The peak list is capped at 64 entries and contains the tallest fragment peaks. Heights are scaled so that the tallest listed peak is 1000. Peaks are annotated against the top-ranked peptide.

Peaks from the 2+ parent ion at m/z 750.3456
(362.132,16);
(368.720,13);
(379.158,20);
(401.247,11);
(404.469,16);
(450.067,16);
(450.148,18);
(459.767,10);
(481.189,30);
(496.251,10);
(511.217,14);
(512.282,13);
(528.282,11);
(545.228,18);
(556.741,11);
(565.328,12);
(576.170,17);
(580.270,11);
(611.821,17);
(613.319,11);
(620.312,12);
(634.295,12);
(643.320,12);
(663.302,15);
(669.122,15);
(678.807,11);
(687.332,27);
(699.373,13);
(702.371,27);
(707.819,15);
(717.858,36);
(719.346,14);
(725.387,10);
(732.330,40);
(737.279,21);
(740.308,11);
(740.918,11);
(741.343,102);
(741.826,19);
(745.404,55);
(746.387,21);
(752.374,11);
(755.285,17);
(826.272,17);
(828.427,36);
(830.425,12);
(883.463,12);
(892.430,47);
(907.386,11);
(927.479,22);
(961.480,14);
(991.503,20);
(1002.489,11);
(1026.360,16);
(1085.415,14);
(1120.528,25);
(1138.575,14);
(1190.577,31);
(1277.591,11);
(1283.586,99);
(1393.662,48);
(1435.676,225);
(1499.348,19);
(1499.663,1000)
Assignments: {"745.404": "y6", "892.430": "y7", "991.503": "y8", "496.251": "y8(2+)", "1120.528": "y9", "1283.586": "y10", "379.158": "b3", "528.282": "y4-NH3", "828.427": "y7-CH4SO", "1393.662": "y11-H2O", "362.132": "b3-NH3", "737.279": "b6-NH3", "741.343": "precursor-NH3(2+)"}
Sequences that fit:
- SQYEVM(+15.99)AEQNRK via the M+1 peak (prob. 0.60)
- SQ(+0.98)YEVM(+15.99)AEQNRK (prob. 0.05)
Deamidation and a 13C precursor both add about 1 Da.
Measured neutral mass: 1498.677 Da (M+1 peak)

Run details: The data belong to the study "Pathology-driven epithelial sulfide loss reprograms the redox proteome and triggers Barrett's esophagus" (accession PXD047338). The origin of the sample is Homo sapiens. The sample: material: esophageal biopsy. enzyme=trypsin. Recorded on timsTOF Pro 2.